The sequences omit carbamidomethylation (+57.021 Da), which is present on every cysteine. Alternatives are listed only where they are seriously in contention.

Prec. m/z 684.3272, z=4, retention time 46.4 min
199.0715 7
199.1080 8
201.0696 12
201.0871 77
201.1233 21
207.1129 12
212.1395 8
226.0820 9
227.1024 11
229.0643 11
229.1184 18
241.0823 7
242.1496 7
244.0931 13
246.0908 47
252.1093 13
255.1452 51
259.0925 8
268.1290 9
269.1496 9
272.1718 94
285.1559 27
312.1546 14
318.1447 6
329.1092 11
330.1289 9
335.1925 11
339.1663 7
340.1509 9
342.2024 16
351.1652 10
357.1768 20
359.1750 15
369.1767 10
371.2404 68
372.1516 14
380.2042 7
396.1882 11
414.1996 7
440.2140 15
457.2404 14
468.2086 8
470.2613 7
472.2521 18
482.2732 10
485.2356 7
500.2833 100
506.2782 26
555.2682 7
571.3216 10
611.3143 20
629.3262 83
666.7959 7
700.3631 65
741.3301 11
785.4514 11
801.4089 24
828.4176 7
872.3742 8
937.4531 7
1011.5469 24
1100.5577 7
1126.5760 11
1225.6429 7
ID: AENGLESFTMGVNHFADLTAEEVPR
Reliability: 90%
Formula: C118H180N32O41S
Share of listed intensity explained: 62%
Backbone bonds with an ion: 10 of 24
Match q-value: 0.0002
Residues whose order the peaks leave open: A1-E2, N3-G4, E6-F15, A16-L18, P24-R25
Identified fragments: b(2) = 201.0871 | int. DL-CO = 201.1233 | int. EN-H2O = 226.0820 | int. DL = 229.1184 | int. EE-H2O = 241.0823 | int. EN = 244.0931 | int. NH = 252.1093 | y(2)-NH3 = 255.1452 | int. EE = 259.0925 | y(2) = 272.1718 | int. NGL = 285.1559 | int. AEE = 330.1289 | y(3) = 371.2404 | b(4) = 372.1516 | int. ENGL = 414.1996 | a(5) = 457.2404 | b(5)-NH3 = 468.2086 | y(4)-H2O = 482.2732 | b(5) = 485.2356 | y(4) = 500.2833 | y(5)-H2O = 611.3143 | y(5) = 629.3262 | y(6) = 700.3631 | y(7) = 801.4089 | y(10) = 1100.5577
Probable second peptide in the scan: MNLQDLLVDPETIVHSTK [z=3] - b(2) = 246.0908 | y(3) = 335.1925 | b(3) = 359.1750 | y(4) = 472.2521 | y(5) = 571.3216 | y(7) = 785.4514 | y(9) = 1011.5469 | y(10) = 1126.5760 | y(11) = 1225.6429

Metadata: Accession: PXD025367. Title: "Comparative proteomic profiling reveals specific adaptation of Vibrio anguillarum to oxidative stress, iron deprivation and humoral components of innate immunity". The sample: organism: Vibrio anguillarum. Peptides were generated by digestion with trypsin. Which instrument and fragmentation? Q Exactive and HCD.